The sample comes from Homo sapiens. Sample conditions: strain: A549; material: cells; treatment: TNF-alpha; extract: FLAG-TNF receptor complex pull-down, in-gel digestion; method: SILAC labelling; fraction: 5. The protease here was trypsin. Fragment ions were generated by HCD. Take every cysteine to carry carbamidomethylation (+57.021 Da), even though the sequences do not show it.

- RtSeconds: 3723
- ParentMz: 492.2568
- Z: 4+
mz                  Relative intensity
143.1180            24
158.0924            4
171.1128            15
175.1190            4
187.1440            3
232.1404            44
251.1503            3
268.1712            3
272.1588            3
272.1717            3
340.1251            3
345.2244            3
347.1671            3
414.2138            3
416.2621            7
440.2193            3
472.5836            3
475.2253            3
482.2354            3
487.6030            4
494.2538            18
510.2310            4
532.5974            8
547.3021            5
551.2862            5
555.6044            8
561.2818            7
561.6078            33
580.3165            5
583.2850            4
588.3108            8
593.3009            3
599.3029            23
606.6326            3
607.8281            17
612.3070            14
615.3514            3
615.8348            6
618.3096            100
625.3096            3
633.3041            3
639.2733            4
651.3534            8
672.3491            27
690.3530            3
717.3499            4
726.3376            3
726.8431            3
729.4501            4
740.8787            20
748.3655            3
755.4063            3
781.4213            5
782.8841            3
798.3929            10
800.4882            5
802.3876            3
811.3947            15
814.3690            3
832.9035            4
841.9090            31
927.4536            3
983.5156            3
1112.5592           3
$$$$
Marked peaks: y1 +R at 175.1190 | y2 +G at 232.1404 | y3 +N[+0.9840] at 347.1671 | y4 +Q at 475.2253 | y5 +L at 588.3108 | y6 +E at 717.3499 | y9++ +DRL at 551.2862 | y10++ +I at 607.8281 | y11++ +E at 672.3491 | y12++ +H at 740.8787 | y12+++ at 494.2538 | y13++ +D at 798.3929 | y13+++ at 532.5974 | y14++ +S at 841.9090 | y14+++ at 561.6078 | y15+++ +L at 599.3029 | y16+++ +G at 618.3096 | b2 +LG at 171.1128 | y1-NH3 at 158.0924 | y14-H2O++ at 832.9035 | a2 at 143.1180 | int. SDH at 340.1251
Call: LGLSDHEIDRLELQN[+0.9840]GR
Match confidence: near certain, 99%
Precursor mass error: +3.3 ppm | Organism: Homo sapiens | Order not fixed by the main ion series: D9-L11